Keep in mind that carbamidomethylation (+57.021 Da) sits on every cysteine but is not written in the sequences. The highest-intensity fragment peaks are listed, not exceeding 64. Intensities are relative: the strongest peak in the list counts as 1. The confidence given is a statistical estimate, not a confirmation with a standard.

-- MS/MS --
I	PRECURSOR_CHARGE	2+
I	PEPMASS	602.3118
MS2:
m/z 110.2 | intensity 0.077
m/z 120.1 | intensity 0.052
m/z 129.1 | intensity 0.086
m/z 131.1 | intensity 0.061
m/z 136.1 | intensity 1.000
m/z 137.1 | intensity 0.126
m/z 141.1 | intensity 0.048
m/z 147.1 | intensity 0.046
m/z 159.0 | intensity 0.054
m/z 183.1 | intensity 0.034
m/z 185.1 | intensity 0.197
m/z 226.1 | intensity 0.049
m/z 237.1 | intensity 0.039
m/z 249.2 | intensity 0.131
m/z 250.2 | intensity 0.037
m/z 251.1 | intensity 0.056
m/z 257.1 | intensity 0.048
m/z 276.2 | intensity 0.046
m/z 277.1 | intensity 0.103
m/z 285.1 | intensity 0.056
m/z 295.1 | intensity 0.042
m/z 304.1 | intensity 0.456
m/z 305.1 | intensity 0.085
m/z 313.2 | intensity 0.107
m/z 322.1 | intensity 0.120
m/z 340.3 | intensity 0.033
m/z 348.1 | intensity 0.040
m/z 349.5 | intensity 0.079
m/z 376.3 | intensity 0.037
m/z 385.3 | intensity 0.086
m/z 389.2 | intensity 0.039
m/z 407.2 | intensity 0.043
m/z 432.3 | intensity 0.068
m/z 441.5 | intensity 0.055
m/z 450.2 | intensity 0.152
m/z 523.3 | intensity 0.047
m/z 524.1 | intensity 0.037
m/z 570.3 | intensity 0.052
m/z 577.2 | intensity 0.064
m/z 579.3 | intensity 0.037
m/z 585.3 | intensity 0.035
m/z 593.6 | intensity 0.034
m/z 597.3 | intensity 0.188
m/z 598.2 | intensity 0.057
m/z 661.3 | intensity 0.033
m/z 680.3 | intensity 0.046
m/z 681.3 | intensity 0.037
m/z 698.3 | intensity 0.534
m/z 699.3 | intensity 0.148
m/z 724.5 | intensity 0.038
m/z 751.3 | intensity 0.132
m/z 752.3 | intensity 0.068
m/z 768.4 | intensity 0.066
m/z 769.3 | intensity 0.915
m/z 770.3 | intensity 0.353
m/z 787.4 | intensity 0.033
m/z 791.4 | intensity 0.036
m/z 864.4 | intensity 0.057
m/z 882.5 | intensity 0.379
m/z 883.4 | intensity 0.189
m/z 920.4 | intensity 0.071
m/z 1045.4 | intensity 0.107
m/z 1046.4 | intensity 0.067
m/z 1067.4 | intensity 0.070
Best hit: GTYLATFHQR[Label:13C(6)15N(4)]
Conf.: 0.99
Formula: C48[13C]6H80N12[15N]4O15; Calculated mass: 1202.6072 Da; Taxon: Homo sapiens; Observed mass: 1202.609 Da; Order not fixed by the main ion series: G1-T2
Labelled peaks:
136.1,imm. Y
769.3,y6
698.3,y5
304.1,b3-H2O
882.5,y7
770.3,y6 iso1
185.1,y1
883.4,y7 iso1
597.3,y4
450.2,y3
699.3,y5 iso1
751.3,y6-H2O
322.1,b3
1045.4,y8
313.2,y2
385.3,y6++
1046.4,y8 iso1
131.1,a2
598.2,y4 iso1
864.4,y7-H2O
159.0,b2
120.1,imm. F
141.1,b2-H2O
523.3,y8++
680.3,y5-H2O
407.2,a4
295.1,y2-H2O

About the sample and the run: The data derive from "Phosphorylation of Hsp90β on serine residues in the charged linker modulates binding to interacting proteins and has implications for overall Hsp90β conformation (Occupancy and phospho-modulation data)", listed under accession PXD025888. Taxon: Homo sapiens. Analysis was carried out on Orbitrap Fusion. Fragment m/z values are accurate only to about 0.5.